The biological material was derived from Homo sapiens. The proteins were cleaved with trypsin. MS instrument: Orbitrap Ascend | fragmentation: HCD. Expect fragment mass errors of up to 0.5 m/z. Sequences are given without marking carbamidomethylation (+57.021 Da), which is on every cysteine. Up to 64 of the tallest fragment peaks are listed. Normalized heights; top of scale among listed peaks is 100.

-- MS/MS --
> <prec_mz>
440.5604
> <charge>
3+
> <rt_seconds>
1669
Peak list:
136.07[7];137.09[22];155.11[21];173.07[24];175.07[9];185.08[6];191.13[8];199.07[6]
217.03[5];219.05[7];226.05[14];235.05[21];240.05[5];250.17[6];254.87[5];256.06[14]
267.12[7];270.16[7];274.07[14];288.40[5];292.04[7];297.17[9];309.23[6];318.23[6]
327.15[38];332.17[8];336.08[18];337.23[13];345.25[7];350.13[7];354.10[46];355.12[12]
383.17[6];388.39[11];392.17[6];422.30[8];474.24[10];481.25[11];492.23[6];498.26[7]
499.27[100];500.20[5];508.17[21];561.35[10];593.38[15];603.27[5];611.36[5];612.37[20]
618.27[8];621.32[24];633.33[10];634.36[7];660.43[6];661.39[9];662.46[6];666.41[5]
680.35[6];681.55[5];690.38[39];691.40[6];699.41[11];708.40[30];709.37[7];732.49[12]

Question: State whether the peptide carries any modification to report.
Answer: Yes, the peptide is modified: a heavy SILAC label on K13.

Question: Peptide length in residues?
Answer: It contains 13 residues.

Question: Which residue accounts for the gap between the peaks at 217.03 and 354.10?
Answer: That is a gap of 137.07, so it matches histidine (H) (residue mass 137.06).

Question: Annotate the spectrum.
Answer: 155.11 y(1), 327.15 y(3), 499.27 y(5), 250.17 y(5) 2+, 612.37 y(6), 699.41 y(7), 217.03 b(2), 354.10 b(3), 508.17 b(5), 621.32 b(6), 708.40 b(7), 137.09 y(1)-H2O, 309.23 y(3)-H2O, 481.25 y(5)-H2O, 199.07 b(2)-H2O, 336.08 b(3)-H2O, 603.27 b(6)-H2O, 226.05 b(4) 2+ or y(2), 355.12 b(3) M+1, 500.20 y(5) M+1, 709.37 b(7) M+1

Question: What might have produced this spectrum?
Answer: SEHPGLSIGDTAK(+8), probability 99%

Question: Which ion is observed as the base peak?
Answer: The peak at m/z 499.27 is assigned to y(5), which represents the last 5 residues (GDTAK), charge 1+.

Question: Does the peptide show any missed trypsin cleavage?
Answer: No.

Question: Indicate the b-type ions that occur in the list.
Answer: b2, b3, b5, b6 and b7.